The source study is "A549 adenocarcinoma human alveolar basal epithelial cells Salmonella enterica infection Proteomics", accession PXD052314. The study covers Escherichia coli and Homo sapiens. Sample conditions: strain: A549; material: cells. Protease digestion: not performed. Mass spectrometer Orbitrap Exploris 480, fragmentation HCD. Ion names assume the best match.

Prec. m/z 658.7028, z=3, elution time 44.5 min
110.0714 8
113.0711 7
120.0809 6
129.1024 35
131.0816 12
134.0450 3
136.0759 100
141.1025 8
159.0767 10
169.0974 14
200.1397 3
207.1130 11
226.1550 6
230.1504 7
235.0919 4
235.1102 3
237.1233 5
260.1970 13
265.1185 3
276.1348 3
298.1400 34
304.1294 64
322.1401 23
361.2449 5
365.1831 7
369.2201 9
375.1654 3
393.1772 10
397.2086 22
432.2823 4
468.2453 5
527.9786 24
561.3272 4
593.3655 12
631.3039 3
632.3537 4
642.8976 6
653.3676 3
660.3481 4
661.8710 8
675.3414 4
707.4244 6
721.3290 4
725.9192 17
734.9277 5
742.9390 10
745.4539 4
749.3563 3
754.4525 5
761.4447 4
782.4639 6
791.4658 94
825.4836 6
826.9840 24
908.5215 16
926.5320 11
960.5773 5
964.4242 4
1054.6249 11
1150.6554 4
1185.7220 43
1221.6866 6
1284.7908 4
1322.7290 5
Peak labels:
| m/z | ion |
|---|---|
| 260.1970 | y2 |
| 361.2449 | y3 |
| 432.2823 | y4 |
| 561.3272 | y5 |
| 745.4539 | y7 |
| 960.5773 | y9 |
| 1185.7220 | y11 |
| 593.3655 | y11²⁺ |
| 1284.7908 | y12 |
| 642.8976 | y12²⁺ |
| 707.4244 | y13²⁺ |
| 742.9390 | y14²⁺ |
| 791.4658 | y15²⁺ |
| 826.9840 | y16²⁺ |
| 908.5215 | y17²⁺ |
| 159.0767 | b2 |
| 322.1401 | b3 |
| 393.1772 | b4 |
| 782.4639 | y15-H2O²⁺ |
| 304.1294 | b3-H2O |
| 375.1654 | b4-H2O |
| 131.0816 | a2 |
| 365.1831 | a4 |
| 141.1025 | internal AP-CO |
| 169.0974 | internal AP |
| 200.1397 | internal KA |
| 207.1130 | internal YA-CO |
| 226.1550 | internal PK |
| 230.1504 | internal TK |
| 235.1102 | internal YA |
| 237.1233 | internal TY-CO |
| 265.1185 | internal TY |
| 298.1400 | internal PAE |
| 397.2086 | internal PAEV |
| 136.0759 | imm(Y) |
Peptide candidates:
  GTYAPAEVPKSKALEATKL | 0.99
Mods: none
Matched intensity: 74%
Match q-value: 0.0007
Species: Homo sapiens
Measured neutral mass: 1973.087 Da